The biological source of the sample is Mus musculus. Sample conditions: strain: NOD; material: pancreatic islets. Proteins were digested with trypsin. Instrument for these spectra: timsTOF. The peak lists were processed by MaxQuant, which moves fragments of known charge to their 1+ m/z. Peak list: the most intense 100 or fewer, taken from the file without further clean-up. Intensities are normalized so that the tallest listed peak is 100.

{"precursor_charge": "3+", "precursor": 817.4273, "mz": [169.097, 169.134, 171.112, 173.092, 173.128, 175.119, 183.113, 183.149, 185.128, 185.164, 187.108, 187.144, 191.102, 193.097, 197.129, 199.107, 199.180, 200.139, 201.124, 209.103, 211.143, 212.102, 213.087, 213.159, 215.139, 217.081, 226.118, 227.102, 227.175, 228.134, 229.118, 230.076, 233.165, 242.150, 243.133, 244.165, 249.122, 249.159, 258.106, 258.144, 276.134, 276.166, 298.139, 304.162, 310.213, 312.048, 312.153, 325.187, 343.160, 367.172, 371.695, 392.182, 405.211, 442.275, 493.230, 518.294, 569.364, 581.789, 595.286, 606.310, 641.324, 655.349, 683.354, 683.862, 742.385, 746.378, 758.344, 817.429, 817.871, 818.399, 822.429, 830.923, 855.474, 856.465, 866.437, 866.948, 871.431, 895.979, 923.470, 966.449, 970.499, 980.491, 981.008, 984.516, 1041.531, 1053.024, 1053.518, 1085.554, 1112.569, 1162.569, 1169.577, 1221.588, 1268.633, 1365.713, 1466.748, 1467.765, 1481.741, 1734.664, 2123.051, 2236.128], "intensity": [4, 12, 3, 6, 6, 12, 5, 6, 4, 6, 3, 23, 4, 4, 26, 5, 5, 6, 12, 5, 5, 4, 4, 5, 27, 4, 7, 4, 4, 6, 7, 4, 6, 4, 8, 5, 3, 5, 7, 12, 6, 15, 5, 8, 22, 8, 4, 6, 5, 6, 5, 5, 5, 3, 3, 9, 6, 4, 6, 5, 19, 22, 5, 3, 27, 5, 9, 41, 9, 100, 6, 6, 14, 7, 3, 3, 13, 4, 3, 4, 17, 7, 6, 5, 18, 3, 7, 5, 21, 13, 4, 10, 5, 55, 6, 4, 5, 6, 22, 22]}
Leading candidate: LTLYDIAH[+57.0215]TPGVAADLSHIETR 90%
Mods: carbamidomethylation on H8
Calculated monoisotopic mass: 2449.2601 Da
Matched intensity: 55%
Backbone bonds with an ion: 18 of 21
Source protein: Malate dehydrogenase, mitochondrial (Mdh2, P08249)
Protein positions: 53-74
Neutral mass: 2449.260 Da
Order taken from the database: L1-T2, P10-V12
Explained peaks: 1365.713: y13 | 817.429: parent(3+) | 742.385: y6 | 215.139: b2 | 197.129: b2-18 | 187.144: a2 | 2236.128: y20 | 2123.051: y19 | 310.213: b3-18 | 655.349: y5 | 1112.569: y10 | 1041.531: y9 | 970.499: y8 | 276.166: y2 | 855.474: y7 | 175.119: y1 | 201.124: internal-LS | 518.294: y4 | 243.133: internal-IE | 1053.518: y19-17(2+) | 229.118: internal-DI | 980.491: y18(2+) | 325.187: internal-PGVA | 228.134: internal-GVA | 367.172: internal-AH[+57.0215]T | 173.128: internal-LS-28 | 830.923: y15(2+) | 1466.748: y14 | 183.113: internal-LS-18 | 405.211: y3 | 683.354: y13(2+) | 371.695: y6(2+) | 984.516: b8 | 1085.554: b9 | 392.182: internal-LYD | 606.310: b5 | 199.107: internal-TP | 242.150: internal-VAA | 185.128: internal-IA | 493.230: internal-TLYD | 866.437: y16(2+) | 171.112: internal-VA | 1053.024: y19-18(2+)